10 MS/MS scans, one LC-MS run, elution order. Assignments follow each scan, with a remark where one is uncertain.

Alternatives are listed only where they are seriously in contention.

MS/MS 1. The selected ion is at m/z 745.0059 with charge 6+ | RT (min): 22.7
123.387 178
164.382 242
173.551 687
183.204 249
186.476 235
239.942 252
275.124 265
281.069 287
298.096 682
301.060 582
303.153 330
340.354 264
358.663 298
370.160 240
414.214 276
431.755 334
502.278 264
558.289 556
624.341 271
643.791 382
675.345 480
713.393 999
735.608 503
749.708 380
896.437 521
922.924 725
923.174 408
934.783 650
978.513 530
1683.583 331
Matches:
#1 C[+57.0215]HSTPPPHDADSSHHN[+0.9840]GTAEQDRKPPEEPHHHQPSKPER - 0.30
#2 C[+57.0215]HSTPPPHDADSSHHNGTAEQDRKPPEEPHHHQPSKPER with an M+1 precursor - 0.25
Marked peaks for the first candidate: 298.10 -> b2, 558.29 -> y9++, 675.35 -> y11++, 713.39 -> y6, 896.44 -> y23+++, 934.78 -> y24+++, 978.51 -> y8

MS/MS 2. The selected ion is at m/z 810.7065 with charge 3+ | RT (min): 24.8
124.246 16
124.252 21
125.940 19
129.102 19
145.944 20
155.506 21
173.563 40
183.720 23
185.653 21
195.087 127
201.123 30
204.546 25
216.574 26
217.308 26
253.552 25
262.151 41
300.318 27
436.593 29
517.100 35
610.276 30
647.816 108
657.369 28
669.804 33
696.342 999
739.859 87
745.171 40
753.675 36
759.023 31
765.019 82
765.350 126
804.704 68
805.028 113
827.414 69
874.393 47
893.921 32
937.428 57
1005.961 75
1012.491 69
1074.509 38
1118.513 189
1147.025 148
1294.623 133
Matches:
#1 HGPQHSTRPENDTVSLN[-17.0265]GEESR - 0.35
Marked peaks: 195.09 -> b2, 262.15 -> y2, 669.80 -> b12-H2O++, 765.02 -> y21+++, 765.35 -> y14++, 804.70 -> precursor-H2O+++, 805.03 -> precursor-NH3+++, 874.39 -> y8, 893.92 -> y16++, 937.43 -> y17++, 1005.96 -> y18++, 1074.51 -> y10, 1118.51 -> y20++, 1147.03 -> y21++

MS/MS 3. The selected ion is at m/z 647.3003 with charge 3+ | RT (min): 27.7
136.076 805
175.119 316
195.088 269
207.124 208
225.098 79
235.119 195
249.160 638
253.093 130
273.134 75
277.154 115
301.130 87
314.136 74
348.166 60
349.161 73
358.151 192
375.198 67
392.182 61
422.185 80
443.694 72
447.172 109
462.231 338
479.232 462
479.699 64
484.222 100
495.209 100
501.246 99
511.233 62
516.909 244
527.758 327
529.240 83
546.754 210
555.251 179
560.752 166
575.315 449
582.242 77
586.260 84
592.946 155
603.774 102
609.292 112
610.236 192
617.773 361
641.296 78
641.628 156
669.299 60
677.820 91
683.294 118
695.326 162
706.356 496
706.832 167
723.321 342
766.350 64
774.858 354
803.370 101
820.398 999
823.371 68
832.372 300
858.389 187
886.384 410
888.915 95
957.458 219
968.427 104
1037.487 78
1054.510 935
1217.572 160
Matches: no peptide assigned

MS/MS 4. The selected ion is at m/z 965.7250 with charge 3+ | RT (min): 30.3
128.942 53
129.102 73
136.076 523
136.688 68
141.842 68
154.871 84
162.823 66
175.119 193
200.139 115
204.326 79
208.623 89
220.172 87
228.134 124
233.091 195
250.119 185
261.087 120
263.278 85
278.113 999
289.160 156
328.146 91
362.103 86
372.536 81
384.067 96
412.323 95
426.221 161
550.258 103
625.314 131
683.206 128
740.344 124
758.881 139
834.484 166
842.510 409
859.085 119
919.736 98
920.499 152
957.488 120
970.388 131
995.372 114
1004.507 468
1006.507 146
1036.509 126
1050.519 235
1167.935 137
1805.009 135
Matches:
#1 YNIGLDETSSEEENNNDDDDAQHNR with an M+1 precursor - 0.75
#2 YNIGLDETSSEEEN[+0.9840]NNDDDDAQHNR - 0.05
Marked peaks for the first candidate: 136.08 -> Imm-Y, 175.12 -> y1, 250.12 -> a2, 261.09 -> b2-NH3, 278.11 -> b2, 289.16 -> y2, 426.22 -> y3, 625.31 -> y5, 740.34 -> y6, 970.39 -> y8

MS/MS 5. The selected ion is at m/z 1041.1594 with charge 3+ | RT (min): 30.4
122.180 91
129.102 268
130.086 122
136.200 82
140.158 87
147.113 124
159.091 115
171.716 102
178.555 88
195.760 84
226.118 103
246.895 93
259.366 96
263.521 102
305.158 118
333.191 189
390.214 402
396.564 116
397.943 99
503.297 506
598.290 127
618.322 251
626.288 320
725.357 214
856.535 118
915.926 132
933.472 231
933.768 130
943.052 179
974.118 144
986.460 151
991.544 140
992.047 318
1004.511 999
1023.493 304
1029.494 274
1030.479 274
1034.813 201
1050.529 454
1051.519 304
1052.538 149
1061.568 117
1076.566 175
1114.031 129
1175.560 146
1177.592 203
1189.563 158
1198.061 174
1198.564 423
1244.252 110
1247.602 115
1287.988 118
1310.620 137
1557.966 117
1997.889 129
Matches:
#1 ISSSNHVGNSMTSQNKGDVDKSIDDIGWK with an M+2 precursor - 0.65
#2 ISSSNHVGNSMTSQN[+0.9840]KGDVDKSIDDIGWK with an M+1 precursor - 0.15
#3 ISSSNHVGN[+0.9840]SMTSQNKGDVDKSIDDIGWK with an M+1 precursor - 0.10
Marked peaks for the first candidate: 129.10 -> y1-H2O, 130.09 -> y1-NH3, 147.11 -> y1, 159.09 -> Imm-W, 333.19 -> y2, 390.21 -> y3, 503.30 -> y4, 598.29 -> a6, 618.32 -> y5, 626.29 -> b6, 725.36 -> b7, 933.47 -> y8, 1034.81 -> precursor-NH3+++, 1061.57 -> y9, 1198.06 -> y22++, 1198.56 -> y22++ isotope, 1247.60 -> y23++

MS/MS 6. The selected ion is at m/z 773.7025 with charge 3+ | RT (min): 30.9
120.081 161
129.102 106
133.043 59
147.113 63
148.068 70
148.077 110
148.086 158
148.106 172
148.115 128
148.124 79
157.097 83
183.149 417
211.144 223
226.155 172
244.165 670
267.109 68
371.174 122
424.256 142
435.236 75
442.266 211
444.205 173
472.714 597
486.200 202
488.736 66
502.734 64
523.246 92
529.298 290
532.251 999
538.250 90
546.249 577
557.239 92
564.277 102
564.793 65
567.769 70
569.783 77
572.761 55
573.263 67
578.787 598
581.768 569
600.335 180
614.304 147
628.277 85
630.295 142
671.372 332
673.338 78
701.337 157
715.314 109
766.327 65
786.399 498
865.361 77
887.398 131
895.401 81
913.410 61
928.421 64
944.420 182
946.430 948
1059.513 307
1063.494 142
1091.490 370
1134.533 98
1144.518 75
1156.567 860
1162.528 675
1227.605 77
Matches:
#1 SPLHEHAN[+0.9840]GFAPLC[+57.0215]DAASPTPK with an M+1 precursor - 0.90
Marked peaks: 120.08 -> Imm-F, 129.10 -> y1-H2O, 133.04 -> Imm-C(cam), 147.11 -> y1, 157.10 -> a2, 183.15 -> internal PL-CO, 211.14 -> internal PL, 226.16 -> y2-H2O, 244.17 -> y2, 267.11 -> internal HE, 371.17 -> internal PLC[+57.0215], 424.26 -> y4-H2O, 435.24 -> b4, 442.27 -> y4, 444.21 -> b8++, 472.71 -> b9++, 486.20 -> internal PLC[+57.0215]D, 529.30 -> y5, 546.25 -> b10++, 557.24 -> internal PLC[+57.0215]DA, 564.28 -> b5, 569.78 -> y11-H2O++, 572.76 -> b11-H2O++, 573.26 -> b11-H2O++ isotope, 578.79 -> y11++, 581.77 -> b11++, 600.34 -> y6, 614.30 -> y12++, 628.28 -> internal PLC[+57.0215]DAA, 630.30 -> b12++, 671.37 -> y7, 673.34 -> a6, 701.34 -> b6, 786.40 -> y8, 887.40 -> b8, 895.40 -> b17++, 928.42 -> y9-H2O, 944.42 -> b9, 946.43 -> y9, 1059.51 -> y10, 1063.49 -> a10, 1091.49 -> b10, 1134.53 -> a11, 1144.52 -> b11-H2O, 1156.57 -> y11, 1162.53 -> b11, 1227.61 -> y12

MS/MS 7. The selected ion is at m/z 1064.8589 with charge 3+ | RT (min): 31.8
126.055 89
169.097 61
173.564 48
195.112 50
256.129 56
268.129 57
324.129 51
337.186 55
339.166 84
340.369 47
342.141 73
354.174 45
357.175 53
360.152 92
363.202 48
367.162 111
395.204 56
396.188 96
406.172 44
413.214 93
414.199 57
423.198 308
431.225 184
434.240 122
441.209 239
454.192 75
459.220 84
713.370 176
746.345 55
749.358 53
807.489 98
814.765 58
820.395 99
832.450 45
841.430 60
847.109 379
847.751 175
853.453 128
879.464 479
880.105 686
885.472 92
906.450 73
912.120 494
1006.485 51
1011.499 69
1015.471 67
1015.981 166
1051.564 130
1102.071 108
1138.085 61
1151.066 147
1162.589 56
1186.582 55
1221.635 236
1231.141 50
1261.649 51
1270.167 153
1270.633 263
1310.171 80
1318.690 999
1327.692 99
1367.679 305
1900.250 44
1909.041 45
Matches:
#1 GGSTGVPPPAAPAMIEQEKRS[+79.9663]PLQPQQQGR - 0.80
Marked peaks: 337.19 -> internal PPAA, 342.14 -> b5-H2O, 360.15 -> b5, 363.20 -> internal PPPA, 431.23 -> a6, 434.24 -> internal PPPAA, 441.21 -> b6-H2O, 459.22 -> b6, 713.37 -> y6, 841.43 -> y7, 1051.56 -> y9, 1102.07 -> y19-H3PO4++, 1151.07 -> y19++, 1186.58 -> y20++, 1221.64 -> y22-H3PO4++, 1270.17 -> y23-H3PO4++, 1270.63 -> y22++, 1318.69 -> y24-H3PO4++, 1367.68 -> y24++

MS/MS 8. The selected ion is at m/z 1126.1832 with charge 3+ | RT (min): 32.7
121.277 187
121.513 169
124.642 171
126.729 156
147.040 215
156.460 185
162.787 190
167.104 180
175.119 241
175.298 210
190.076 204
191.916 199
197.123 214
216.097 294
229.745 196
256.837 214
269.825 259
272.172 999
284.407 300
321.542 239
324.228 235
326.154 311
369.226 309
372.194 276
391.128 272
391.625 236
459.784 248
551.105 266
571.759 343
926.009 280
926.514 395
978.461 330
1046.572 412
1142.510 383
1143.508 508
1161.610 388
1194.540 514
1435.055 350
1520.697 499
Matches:
#1 NTTGKPEDGNQPLIM[+15.9949]DQPSAATDSNGTAFEPR with an M+1 precursor - 0.55
Marked peaks: 175.12 -> y1, 216.10 -> b2, 272.17 -> y2, 324.23 -> internal PLI, 391.13 -> internal M[+15.9949]DQ, 571.76 -> b11++, 978.46 -> y9, 1142.51 -> b11, 1143.51 -> b11 isotope, 1194.54 -> y11, 1520.70 -> y15

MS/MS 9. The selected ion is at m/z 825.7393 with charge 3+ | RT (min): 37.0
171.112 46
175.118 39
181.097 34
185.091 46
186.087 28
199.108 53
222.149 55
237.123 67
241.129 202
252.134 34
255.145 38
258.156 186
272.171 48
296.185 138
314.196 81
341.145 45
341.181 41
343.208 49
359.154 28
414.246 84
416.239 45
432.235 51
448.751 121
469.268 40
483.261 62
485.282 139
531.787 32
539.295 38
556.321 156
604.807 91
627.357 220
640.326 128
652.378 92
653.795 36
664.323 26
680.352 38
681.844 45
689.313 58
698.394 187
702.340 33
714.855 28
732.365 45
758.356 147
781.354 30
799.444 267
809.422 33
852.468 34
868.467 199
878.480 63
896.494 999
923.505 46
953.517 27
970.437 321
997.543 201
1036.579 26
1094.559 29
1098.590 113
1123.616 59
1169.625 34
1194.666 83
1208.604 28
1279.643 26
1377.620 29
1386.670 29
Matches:
#1 TRPPSLFS[+79.9663]PENATTPTAAAAAAPR - 0.95
Marked peaks: 171.11 -> internal TP-CO, 175.12 -> y1, 181.10 -> internal TP-H2O, 185.09 -> internal PS, 186.09 -> internal NA, 199.11 -> internal TP, 241.13 -> b2-NH3, 255.15 -> y2-NH3, 258.16 -> b2, 272.17 -> y2, 341.15 -> internal PEN, 341.18 -> internal PTAA, 343.21 -> y3, 414.25 -> y4, 448.75 -> y10++, 483.26 -> b9-H3PO4++, 485.28 -> y5, 539.30 -> b5, 556.32 -> y6, 604.81 -> b11-H3PO4++, 627.36 -> y7, 640.33 -> b12-H3PO4++, 652.38 -> b6, 653.80 -> b11++, 689.31 -> b12++, 698.39 -> y8, 781.35 -> b14-H2O++, 799.44 -> b7, 868.47 -> b8-H3PO4, 878.48 -> y10-H2O, 896.49 -> y10, 997.54 -> y11, 1094.56 -> b10-H3PO4, 1098.59 -> y12, 1169.63 -> y13, 1208.60 -> b11-H3PO4, 1279.64 -> b12-H3PO4, 1377.62 -> b12

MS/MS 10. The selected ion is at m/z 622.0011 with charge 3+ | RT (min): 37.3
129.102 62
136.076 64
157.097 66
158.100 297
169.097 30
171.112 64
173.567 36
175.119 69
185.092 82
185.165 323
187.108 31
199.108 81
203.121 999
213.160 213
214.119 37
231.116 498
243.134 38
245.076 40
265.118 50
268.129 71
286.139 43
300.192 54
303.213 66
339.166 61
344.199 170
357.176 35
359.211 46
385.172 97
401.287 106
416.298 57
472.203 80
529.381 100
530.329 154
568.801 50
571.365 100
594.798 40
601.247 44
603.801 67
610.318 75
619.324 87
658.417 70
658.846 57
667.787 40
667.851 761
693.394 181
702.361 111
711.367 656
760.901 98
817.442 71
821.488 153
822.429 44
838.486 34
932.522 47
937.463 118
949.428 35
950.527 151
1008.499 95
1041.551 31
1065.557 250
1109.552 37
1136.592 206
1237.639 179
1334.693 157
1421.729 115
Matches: unknown

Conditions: Proteolytic enzyme: trypsin. Instrument = Orbitrap Fusion.